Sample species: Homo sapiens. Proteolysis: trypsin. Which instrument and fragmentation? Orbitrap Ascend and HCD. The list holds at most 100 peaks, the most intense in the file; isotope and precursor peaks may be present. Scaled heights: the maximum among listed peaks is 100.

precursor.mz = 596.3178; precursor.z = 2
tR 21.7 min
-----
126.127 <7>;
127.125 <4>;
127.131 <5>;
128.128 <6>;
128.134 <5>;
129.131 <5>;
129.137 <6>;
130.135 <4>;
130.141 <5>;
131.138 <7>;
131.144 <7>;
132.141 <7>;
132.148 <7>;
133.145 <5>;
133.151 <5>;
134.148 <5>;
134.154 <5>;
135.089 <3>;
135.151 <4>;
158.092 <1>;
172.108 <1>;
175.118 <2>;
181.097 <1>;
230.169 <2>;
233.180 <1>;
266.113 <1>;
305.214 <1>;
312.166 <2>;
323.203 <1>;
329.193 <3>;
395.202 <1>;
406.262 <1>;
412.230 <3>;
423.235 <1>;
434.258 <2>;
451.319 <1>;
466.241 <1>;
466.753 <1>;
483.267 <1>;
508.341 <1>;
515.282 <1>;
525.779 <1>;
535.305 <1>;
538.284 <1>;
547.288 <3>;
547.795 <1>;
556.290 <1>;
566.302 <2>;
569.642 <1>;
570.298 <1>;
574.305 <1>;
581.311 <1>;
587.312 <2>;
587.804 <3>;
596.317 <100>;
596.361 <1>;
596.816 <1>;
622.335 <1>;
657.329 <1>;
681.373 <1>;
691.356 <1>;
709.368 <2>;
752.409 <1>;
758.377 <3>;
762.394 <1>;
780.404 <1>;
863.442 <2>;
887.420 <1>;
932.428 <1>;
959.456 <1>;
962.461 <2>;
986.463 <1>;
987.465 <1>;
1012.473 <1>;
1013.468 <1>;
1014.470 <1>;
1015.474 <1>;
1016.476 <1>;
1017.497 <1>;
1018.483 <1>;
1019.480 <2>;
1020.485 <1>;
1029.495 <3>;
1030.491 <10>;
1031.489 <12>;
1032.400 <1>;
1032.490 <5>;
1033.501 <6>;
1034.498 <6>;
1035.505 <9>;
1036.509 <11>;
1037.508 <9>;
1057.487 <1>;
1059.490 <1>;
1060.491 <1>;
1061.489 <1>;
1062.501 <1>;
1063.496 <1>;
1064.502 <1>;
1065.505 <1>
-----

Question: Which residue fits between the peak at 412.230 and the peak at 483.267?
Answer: The match is alanine (A): gap 71.037, residue mass 71.037.

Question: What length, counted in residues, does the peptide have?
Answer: Number of residues: 9.

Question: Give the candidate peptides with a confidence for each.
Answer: (tmtpro)-ETSSAT(-h2o)PGR
ID confidence: 0.90
Alternative assignments: nothing close

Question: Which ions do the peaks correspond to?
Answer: 126.127 reporter ion, 127.125 reporter ion, 127.131 reporter ion, 128.128 reporter ion, 128.134 reporter ion, 129.131 reporter ion, 129.137 reporter ion, 130.135 reporter ion, 130.141 reporter ion, 131.138 reporter ion, 131.144 reporter ion, 132.141 reporter ion, 132.148 reporter ion, 133.145 reporter ion, 133.151 reporter ion, 134.148 reporter ion, 134.154 reporter ion, 135.151 reporter ion, 158.092 y1-NH3, 175.118 y1, 305.214 tag ion, 312.166 y3-NH3, 329.193 y3, 395.202 y4-NH3, 406.262 a1, 412.230 y4, 434.258 b1, 466.241 y5-NH3, 483.267 y5, 535.305 b2, 570.298 y6, 587.312 prec-H2O++, 587.804 prec-NH3++, 596.317 prec++, 596.816 prec++ iso1, 622.335 b3, 657.329 y7, 681.373 a4, 691.356 b4-H2O, 709.368 b4, 752.409 a5, 758.377 y8, 762.394 b5-H2O, 780.404 b5, 863.442 b6

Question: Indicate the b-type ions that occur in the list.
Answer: b1, b2, b3, b4, b5 and b6.

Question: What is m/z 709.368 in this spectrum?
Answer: At m/z 709.368: b4, corresponding to the first 4 residues (ETSS), charge 1+.

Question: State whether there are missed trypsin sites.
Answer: No missed sites.